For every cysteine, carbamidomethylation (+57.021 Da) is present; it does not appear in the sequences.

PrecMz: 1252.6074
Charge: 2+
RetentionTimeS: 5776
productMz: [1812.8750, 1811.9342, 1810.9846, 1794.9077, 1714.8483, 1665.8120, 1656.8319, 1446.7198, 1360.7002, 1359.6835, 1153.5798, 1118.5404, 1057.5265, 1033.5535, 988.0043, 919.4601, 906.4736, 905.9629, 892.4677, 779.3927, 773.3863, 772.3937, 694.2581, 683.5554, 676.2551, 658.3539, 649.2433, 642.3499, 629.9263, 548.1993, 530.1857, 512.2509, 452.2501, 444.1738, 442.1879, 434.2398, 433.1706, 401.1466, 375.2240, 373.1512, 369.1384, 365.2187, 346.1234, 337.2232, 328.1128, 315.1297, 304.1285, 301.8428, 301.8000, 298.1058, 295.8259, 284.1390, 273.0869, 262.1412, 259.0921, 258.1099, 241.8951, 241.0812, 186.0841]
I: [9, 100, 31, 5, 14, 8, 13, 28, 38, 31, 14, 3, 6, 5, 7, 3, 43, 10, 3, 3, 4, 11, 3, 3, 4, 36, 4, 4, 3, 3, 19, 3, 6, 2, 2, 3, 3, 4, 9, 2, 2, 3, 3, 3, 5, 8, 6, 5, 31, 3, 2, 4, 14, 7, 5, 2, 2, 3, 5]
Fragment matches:
m/z 262.1412: y2
m/z 375.2240: y3
m/z 658.3539: y5
m/z 772.3937: y6
m/z 919.4601: y7
m/z 1359.6835: y11
m/z 1446.7198: y12
m/z 1656.8319: y14
m/z 905.9629: y16²⁺
m/z 186.0841: b2
m/z 315.1297: b3
m/z 444.1738: b4
m/z 694.2581: b6
m/z 298.1058: b3-NH3
m/z 676.2551: b6-H2O
m/z 328.1128: int(EES-H2O)
m/z 346.1234: int(EES)
m/z 365.2187: int(PGPL)
m/z 452.2501: int(PGPLS)
m/z 512.2509: int(PWLD)
Suggested sequence: GQEESYPGPLSPTELFNPWLDK
Confidence in the match: 99%
Species: Sordaria macrospora
Neutral mass: 2503.200 Da
Stretches of unproven order: G1-Q2, S5-Y6, P7-G8, P9-L10, P12-L15, P18-W19, D21-K22

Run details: The sample was taken from Sordaria macrospora. The peptides result from digestion with trypsin.